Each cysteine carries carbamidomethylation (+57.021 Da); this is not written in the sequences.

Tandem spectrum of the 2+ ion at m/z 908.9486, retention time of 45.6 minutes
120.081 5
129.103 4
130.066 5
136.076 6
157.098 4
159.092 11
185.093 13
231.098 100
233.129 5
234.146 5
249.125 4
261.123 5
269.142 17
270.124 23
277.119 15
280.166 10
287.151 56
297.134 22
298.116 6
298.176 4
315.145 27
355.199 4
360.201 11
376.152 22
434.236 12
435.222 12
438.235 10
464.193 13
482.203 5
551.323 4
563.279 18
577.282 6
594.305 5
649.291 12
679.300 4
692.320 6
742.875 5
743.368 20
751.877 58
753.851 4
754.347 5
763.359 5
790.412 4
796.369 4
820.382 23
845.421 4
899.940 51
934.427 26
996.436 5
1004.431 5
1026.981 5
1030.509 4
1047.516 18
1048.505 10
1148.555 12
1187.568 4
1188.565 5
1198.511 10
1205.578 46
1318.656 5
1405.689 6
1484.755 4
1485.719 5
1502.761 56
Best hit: QWPSLGTLNGAEGASNSK, near certain, 99%
Modified residues: none; Theoretical neutral mass: 1815.8751 Da; Backbone bonds with an ion: 13 of 17; Order not fixed by the main ion series: Q1-W2, G13-A14, S15-N16, S17-K18
Assigned peaks: [(129.103, "y1-H2O"), (157.098, "internal PS-CO"), (159.092, "imm(W)"), (185.093, "internal PS"), (234.146, "y2"), (280.166, "internal PSL-H2O"), (287.151, "a2"), (297.134, "b2-H2O"), (298.116, "b2-NH3"), (298.176, "internal PSL"), (315.145, "b2"), (355.199, "internal PSLG"), (435.222, "y4"), (482.203, "b4-NH3"), (563.279, "y6"), (594.305, "b5-H2O"), (692.320, "y7"), (742.875, "y16-H2O 2+"), (743.368, "y16-NH3 2+"), (751.877, "y16 2+"), (763.359, "y8"), (820.382, "y9"), (899.940, "precursor-H2O 2+"), (934.427, "y10"), (1047.516, "y11"), (1148.555, "y12"), (1187.568, "y13-H2O"), (1188.565, "y13-NH3"), (1205.578, "y13"), (1318.656, "y14"), (1405.689, "y15"), (1484.755, "y16-H2O"), (1485.719, "y16-NH3"), (1502.761, "y16")]

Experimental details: Species of origin: Homo sapiens. Method used for fragmentation: HCD.